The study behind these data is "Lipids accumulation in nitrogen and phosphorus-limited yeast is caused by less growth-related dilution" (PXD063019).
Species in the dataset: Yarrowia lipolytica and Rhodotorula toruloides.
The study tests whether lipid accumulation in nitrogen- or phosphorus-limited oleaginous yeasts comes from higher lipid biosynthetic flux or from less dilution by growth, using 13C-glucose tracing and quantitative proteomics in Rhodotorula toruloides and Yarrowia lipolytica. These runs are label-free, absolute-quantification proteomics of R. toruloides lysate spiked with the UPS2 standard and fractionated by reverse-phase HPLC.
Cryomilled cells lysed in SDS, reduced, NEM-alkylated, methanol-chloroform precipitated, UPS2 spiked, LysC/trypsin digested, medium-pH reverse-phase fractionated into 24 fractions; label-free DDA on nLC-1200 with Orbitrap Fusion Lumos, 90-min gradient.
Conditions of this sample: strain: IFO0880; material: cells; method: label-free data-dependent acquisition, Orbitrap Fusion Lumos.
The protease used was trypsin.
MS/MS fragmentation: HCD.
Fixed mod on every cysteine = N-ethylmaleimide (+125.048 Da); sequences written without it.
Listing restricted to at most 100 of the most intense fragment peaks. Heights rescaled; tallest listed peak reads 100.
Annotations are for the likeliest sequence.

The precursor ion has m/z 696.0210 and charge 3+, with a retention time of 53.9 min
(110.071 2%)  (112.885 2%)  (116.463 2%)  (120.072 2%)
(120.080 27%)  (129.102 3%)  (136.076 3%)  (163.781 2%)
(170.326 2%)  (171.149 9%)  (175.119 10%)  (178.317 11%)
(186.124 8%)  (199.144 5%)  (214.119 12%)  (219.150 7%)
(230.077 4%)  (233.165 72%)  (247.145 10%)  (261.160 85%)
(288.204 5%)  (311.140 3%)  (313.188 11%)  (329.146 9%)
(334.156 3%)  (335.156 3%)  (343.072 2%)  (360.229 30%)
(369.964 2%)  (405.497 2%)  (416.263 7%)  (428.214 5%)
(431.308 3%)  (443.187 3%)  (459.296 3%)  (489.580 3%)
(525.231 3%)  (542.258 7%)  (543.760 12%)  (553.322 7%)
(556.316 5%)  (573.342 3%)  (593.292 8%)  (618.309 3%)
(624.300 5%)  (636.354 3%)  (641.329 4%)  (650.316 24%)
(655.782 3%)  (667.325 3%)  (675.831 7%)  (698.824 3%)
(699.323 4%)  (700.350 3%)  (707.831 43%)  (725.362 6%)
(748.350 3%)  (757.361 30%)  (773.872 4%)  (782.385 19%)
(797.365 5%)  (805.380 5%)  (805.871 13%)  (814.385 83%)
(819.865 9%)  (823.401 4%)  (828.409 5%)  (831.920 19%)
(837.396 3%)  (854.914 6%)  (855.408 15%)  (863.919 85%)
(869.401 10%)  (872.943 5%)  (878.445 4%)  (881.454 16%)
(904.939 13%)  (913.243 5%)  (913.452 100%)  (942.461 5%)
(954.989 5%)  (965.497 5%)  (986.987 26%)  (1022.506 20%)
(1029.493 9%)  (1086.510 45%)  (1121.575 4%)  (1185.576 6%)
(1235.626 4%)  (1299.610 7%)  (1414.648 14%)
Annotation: {"y(1) +R": 175.119, "y(2) +I": 288.204, "y(3) +Q": 416.263, "y(4) +H": 553.322, "y(5) +M(+15.99)": 700.350, "y(6) +Q": 828.409, "y(7) +N": 942.461, "y(8) +S": 1029.493, "y(9) +G": 1086.510, "y(9)²⁺": 543.760, "y(10) +V": 1185.576, "y(10)²⁺": 593.292, "y(11) +N": 1299.610, "y(11)²⁺": 650.316, "y(12) +D": 1414.648, "y(12)²⁺": 707.831, "y(13)²⁺ +V": 757.361, "y(14)²⁺ +N": 814.385, "y(15)²⁺ +V": 863.919, "y(16)²⁺ +V": 913.452, "y(17)²⁺ +F": 986.987, "b(2) +IF": 261.160, "b(3) +V": 360.229, "b(4) +V": 459.296, "b(5) +N": 573.342, "y(5)-CH4SO": 636.354, "y(8)-CH4SO": 965.497, "y(9)-CH4SO": 1022.506, "y(10)-CH4SO": 1121.575, "y(11)-CH4SO": 1235.626, "y(12)-CH4SO²⁺": 675.831, "y(12)-H2O²⁺": 698.824, "y(12)-NH3²⁺": 699.323, "y(13)-CH4SO²⁺": 725.362, "y(13)-H2O²⁺": 748.350, "y(14)-CH4SO²⁺": 782.385, "y(14)-H2O²⁺": 805.380, "y(14)-NH3²⁺": 805.871, "y(15)-CH4SO²⁺": 831.920, "y(15)-H2O²⁺": 854.914, "y(15)-NH3²⁺": 855.408, "y(16)-CH4SO²⁺": 881.454, "y(16)-NH3²⁺": 904.939, "y(17)-CH4SO²⁺": 954.989, "b(5)-NH3": 556.316, "a(2)": 233.165, "internal-VV-CO": 171.149, "internal-VN-CO": 186.124, "internal-VV": 199.144, "internal-VN": 214.119, "internal-FV-CO": 219.150, "internal-DN": 230.077, "internal-FV": 247.145, "internal-VVN": 313.188, "internal-NVD": 329.146, "internal-VNVD": 428.214, "internal-NVDN": 443.187, "imm H": 110.071, "imm F": 120.080}
Proposed peptide: IFVVNVDNVGSNQM(+15.99)HQIR
Probability: 99%
Modified residues: oxidation on M14
Elemental formula: C89H144N28O28S
Calculated mass: 2085.0426 Da
Precursor error: -0.7 ppm
Intensity explained: 89%
Observed mass: 2085.041 Da
Peptide ends: one end was not made by the enzyme
Residues the ladder does not order: none